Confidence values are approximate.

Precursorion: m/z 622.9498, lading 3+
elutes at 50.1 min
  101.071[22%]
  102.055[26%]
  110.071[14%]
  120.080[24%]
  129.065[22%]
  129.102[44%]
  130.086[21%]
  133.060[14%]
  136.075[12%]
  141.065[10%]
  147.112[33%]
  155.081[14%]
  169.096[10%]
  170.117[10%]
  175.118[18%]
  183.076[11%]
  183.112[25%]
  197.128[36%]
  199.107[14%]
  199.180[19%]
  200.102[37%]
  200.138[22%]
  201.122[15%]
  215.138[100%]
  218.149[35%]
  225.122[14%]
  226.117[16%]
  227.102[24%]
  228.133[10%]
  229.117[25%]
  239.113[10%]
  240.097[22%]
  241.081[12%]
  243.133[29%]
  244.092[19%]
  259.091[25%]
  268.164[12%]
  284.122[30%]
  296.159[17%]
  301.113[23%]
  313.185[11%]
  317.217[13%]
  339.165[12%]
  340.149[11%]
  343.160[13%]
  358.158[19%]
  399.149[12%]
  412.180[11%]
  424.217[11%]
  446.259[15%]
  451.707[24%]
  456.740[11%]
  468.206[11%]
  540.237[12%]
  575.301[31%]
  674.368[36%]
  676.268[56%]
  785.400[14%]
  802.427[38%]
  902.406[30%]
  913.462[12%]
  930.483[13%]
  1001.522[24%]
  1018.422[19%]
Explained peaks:
y8	902.41
y8²⁺	451.71
b2	244.09
b3	301.11
b6	540.24
y2-H2O	243.13
y3-H2O	358.16
Imm-Q	101.07
Imm-E	102.06
Interpretation: DQGAPAPEGAAPGEDKDEL, probability 60%
Neutral mass: 1865.828 Da
Apparently also in the isolation window: ELAQQVEEVAK [z=2] - y1 147.11, y2 218.15, y3 317.22, y4 446.26, y5 575.30, y6 674.37, y7 802.43, y8 930.48, y9 1001.52

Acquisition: Sample origin: Brugia malayi. Conditions of this sample: material: microfilariae; time: microfilariae; treatment: PNGase F deglycosylation in 18O water; extract: total tryptic peptides (no enrichment). Digestion: trypsin. Instrument = Q Exactive; fragmentation = HCD.